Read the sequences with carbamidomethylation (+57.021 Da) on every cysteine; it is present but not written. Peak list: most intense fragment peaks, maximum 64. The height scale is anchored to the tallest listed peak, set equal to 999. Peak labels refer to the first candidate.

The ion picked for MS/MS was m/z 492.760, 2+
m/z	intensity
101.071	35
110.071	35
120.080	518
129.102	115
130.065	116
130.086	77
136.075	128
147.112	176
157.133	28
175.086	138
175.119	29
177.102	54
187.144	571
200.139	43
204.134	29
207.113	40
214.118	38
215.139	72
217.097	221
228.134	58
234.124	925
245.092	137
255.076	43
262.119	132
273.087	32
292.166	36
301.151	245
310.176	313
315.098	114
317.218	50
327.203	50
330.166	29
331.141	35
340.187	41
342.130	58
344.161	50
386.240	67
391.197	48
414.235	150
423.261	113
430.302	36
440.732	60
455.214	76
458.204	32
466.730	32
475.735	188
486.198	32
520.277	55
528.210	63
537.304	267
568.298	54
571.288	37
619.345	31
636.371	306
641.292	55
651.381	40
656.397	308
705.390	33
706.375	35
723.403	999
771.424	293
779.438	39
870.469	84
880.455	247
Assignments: 147.11 = y1 | 310.18 = y2 | 423.26 = y3 | 537.30 = y4 | 636.37 = y5 | 723.40 = y6 | 870.47 = y7 | 262.12 = b2 | 129.10 = y1-H2O | 130.09 = y1-NH3 | 292.17 = y2-H2O | 520.28 = y4-NH3 | 619.35 = y5-NH3 | 705.39 = y6-H2O | 706.38 = y6-NH3 | 245.09 = b2-NH3 | 331.14 = b3-H2O | 234.12 = a2 | 200.14 = int(NL-CO) | 214.12 = int(VN) | 228.13 = int(NL) | 301.15 = int(SVN) | 327.20 = int(VNL) | 391.20 = int(NLY) | 414.24 = int(SVNL) | 120.08 = immonium F | 136.08 = immonium Y
Rank 1: NFSVNLYK
Posterior probability: 0.99
Mods: none
Elemental formula: C46H69N11O13
Bond coverage: 7 of 7
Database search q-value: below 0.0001
Organism: Homo sapiens
Stretches of unproven order: none
Probable second peptide in the scan: TIDPELLGK (2+), giving 204.13 = y2 | 215.14 = b2 | 317.22 = y3 | 330.17 = b3 | 430.30 = y4 | 656.40 = y6 | 771.42 = y7

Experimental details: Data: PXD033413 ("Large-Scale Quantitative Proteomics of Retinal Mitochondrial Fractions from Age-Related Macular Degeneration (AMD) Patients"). Sample origin: Homo sapiens. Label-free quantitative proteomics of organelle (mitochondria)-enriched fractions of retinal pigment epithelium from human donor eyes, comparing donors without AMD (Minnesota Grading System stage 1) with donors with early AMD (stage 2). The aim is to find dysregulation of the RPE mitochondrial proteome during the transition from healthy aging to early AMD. The sample: material: retinal pigment epithelium, organelle-enriched fraction; clinical group: early AMD (Minnesota Grading System stage 2). Digestion enzyme: trypsin. Data were collected on Orbitrap Fusion Lumos.